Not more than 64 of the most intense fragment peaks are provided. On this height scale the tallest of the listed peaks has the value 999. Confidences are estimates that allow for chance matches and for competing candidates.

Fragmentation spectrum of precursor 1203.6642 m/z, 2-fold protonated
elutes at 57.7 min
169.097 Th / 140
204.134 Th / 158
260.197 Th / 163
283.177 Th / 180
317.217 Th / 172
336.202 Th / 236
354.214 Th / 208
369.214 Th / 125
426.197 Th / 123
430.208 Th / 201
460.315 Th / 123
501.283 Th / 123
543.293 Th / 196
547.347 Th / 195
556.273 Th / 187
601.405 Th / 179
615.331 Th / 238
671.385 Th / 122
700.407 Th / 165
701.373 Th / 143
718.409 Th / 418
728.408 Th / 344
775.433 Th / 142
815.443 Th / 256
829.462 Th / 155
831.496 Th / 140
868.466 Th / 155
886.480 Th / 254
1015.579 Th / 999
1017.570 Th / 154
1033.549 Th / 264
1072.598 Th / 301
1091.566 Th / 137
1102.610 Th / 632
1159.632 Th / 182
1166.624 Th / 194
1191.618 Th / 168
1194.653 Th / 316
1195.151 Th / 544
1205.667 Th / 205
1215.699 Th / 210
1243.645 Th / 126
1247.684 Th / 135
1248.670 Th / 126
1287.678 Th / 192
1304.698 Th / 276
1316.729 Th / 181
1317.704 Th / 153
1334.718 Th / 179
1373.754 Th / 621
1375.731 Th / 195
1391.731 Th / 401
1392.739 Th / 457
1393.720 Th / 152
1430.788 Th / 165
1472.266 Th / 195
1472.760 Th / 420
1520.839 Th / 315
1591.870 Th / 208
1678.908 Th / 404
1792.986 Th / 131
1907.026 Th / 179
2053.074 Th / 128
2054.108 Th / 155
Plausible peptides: {"[+57.0215]-KPAFNLSAFGTLSPSLGNSSILK": "low", "K[+57.0215]PAFNLSAFGTLSPSLGNSSILK": "very low"}
Same sequence; the site is what is uncertain.
Measured neutral mass: 2405.314 Da
Fragment annotation, assuming the first:
169.10,int PA
260.20,y2
283.18,b2
336.20,b3-H2O
354.21,b3
430.21,int PAFN
460.32,y4
501.28,b4
543.29,y11-NH3^2
547.35,y5
556.27,int PSLGNS
615.33,b5
700.41,y7-H2O
718.41,y7
728.41,b6
815.44,b7
831.50,y8
868.47,b8-H2O
886.48,b8
1015.58,y10
1033.55,b9
1102.61,y11
1191.62,b11
1194.65,parent-H2O^2
1195.15,parent-NH3^2
1215.70,y12
1287.68,b12-NH3
1304.70,b12
1316.73,y13
1373.75,y14
1391.73,b13
1392.74,b13 13C
1520.84,y15
1591.87,y16
1678.91,y17

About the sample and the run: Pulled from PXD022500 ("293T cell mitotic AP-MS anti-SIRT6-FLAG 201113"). Species sampled: Homo sapiens. Sample conditions: strain: HEK293T; material: cells; treatment: paclitaxel (mitotic arrest); time: mitosis; medium: DMEM with 10% fetal bovine serum; extract: anti-FLAG immunoprecipitation, in-gel digest. The enzyme used for digestion was trypsin. Tandem mass spectra were obtained on Q Exactive HF by means of HCD fragmentation.